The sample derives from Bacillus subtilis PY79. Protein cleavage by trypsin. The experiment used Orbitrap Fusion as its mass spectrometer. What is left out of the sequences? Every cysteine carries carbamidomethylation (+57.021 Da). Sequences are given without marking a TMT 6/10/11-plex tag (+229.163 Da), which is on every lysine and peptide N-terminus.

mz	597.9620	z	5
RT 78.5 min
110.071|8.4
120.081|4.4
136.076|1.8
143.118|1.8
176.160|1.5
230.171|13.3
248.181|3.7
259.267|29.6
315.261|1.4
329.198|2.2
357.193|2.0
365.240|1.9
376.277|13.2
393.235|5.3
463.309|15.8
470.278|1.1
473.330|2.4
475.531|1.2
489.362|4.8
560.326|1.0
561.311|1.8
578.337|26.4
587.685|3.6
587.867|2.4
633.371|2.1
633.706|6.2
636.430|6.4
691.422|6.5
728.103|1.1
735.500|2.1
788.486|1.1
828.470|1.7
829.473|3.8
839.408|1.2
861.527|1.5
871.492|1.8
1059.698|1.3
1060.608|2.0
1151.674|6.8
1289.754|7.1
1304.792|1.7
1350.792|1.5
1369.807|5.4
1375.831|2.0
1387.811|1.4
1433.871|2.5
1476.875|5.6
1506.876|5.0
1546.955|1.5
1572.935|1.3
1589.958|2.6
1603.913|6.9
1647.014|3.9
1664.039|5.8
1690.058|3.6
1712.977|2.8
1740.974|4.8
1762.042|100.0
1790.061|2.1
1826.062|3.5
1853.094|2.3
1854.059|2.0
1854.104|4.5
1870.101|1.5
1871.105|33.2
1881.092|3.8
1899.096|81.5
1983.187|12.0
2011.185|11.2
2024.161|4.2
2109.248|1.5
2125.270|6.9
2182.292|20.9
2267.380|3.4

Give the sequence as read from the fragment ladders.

A neutral mass of 2984.774 Da follows from the precursor at m/z 597.9620 with charge 5+.

For the y series, read from the C-terminus and start from water plus a proton (19.018):
y1 376.277: +357.259 = K(+229.16)
y2 463.309: +87.032 = S
y3 578.337: +115.028 = perhaps D
y4 691.422: +113.085 = L/I
y6 861.527: +170.105 = a gap that may be A + V, or G + L/I (this step gives no order)
Remainder from the last y ion to MH+: 2124.25 = an open gap

Beginning at a proton (1.007), read the b ions from the N-terminus:
b1 393.235: +392.228 = Y with the terminal +229.16
b(n) 1059.698: +666.463 = an open gap
b(n) 1289.754: +230.056 = perhaps D + D
b(n) 1647.014: +357.260 = K(+229.16)
b(n) 1762.042: +115.028 = D
b(n) 1899.096: +137.054 = H
b(n) 2125.270: +226.174 = perhaps L/I + L/I
b(n) 2182.292: +57.022 = G

b 2182.292 plus y 691.422 differs from the neutral mass plus two protons by 113.07 = L/I

Putting the steps together: Y<666.463><230.056>KDH<226.174>GLL<115.028>SK. This is not a full sequence. I and L are not distinguished.

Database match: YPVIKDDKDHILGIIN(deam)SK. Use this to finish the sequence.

Gap 666.463 -> PVIK(tmt) (666.463)
Gap 230.056 -> DD (230.054)
Gap 226.174 -> IL (226.168)
Gap 115.028 -> N(deam) (115.027)
The peptide's calculated mass is 2984.772 Da.

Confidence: near certain
Peak labels: 1762.042 b9, 1899.096 b10, 1871.105 a10, 578.337 y3, 2182.292 b13, 463.309 y2, 230.171 cleaved tag, 376.277 y1, 110.071 immonium H, 1289.754 b7, 2125.270 b12, 691.422 y4, 633.706 b10^3+, 393.235 b1, 1647.014 b8, 1881.092 b10-18, 587.867 b6^2+, 365.240 a1, 136.076 immonium Y, 561.311 y3-17, 861.527 y6, 1059.698 b5, 728.103 b13^3+, 560.326 y3-18